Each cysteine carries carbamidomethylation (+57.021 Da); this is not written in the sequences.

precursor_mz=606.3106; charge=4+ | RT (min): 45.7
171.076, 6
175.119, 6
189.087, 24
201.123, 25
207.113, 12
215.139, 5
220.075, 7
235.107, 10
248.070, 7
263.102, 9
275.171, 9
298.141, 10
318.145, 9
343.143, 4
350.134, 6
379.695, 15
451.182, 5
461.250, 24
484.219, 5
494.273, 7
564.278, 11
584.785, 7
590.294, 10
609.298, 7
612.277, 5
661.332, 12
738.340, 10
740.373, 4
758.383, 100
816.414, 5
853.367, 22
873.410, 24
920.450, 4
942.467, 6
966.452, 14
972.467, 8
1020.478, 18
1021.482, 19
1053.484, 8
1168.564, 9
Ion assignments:
* 175.12 = y1
* 201.12 = a2
* 564.28 = y4
* 584.79 = y9++
* 942.47 = y7
* 1168.56 = y9
Proposed peptide: DINSQLHHVPLPESYKPEYR
Estimated confidence: tentative
Next best: nothing close
Observed mass: 2421.213 Da

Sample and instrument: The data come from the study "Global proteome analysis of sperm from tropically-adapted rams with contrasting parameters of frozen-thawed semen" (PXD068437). The material is from Ovis aries. Enzymatic digestion was performed using trypsin. Recorded on Q Exactive Plus.